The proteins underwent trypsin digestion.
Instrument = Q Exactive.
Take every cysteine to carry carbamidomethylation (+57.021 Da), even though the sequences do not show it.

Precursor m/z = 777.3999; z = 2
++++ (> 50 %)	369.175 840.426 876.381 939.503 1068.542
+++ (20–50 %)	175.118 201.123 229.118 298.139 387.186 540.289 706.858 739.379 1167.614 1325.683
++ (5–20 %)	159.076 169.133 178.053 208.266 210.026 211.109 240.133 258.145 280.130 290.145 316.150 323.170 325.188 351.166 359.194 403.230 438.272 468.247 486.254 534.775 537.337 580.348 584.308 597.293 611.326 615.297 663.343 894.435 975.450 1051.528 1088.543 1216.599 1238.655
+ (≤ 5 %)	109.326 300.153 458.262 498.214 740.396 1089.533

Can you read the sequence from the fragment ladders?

Precursor m/z 777.3999 at 2+ works out to 1552.785 Da neutral mass.

y ladder from the C-terminus, baseline water + proton = 19.018:
y1 175.118: +156.100 = R
y2 290.145: +115.027 = D
y3 403.230: +113.085 = L/I
y4 540.289: +137.059 = H
y5 611.326: +71.037 = A
y6 739.379: +128.053 = Q
y7 840.426: +101.047 = T
y8 939.503: +99.077 = V
y9 1068.542: +129.039 = E
y10 1167.614: +99.072 = V
y11 1238.655: +71.041 = A
y12 1325.683: +87.028 = S
Last y ion to MH+: 228.11 = a gap that may be D + L/I, or E + V, or M + P (this step gives no order)

Beginning at a proton (1.007), read the b ions from the N-terminus:
b2 229.118: +228.111 = a gap that may be D + L/I, or E + V, or M + P (this step gives no order)
b3 316.150: +87.032 = S
b4 387.186: +71.036 = A
b5 486.254: +99.068 = V
b6 615.297: +129.043 = E

Partial sequence: {228.111}SAVEVTQAHLDR. Each L may be isoleucine.

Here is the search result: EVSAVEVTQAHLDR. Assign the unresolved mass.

228.111 = EV (calculated 228.111)
Calculated mass 1552.785 Da; observed 1552.785 Da.

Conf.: high, 99%
Labelled peaks: 159.076 = int(SA) | 175.118 = y1 | 201.123 = a2 | 211.109 = b2-H2O | 229.118 = b2 | 240.133 = int(VSA-H2O) | 258.145 = int(VSA) | 290.145 = y2 | 298.139 = b3-H2O | 300.153 = int(AVE) | 316.150 = b3 | 359.194 = a4 | 369.175 = b4-H2O | 387.186 = b4 | 403.230 = y3 | 458.262 = a5 | 468.247 = b5-H2O | 486.254 = b5 | 534.775 = y9²⁺ | 540.289 = y4 | 584.308 = y10²⁺ | 597.293 = b6-H2O | 611.326 = y5 | 615.297 = b6 | 663.343 = y12²⁺ | 739.379 = y6 | 840.426 = y7 | 939.503 = y8 | 1068.542 = y9 | 1167.614 = y10 | 1238.655 = y11 | 1325.683 = y12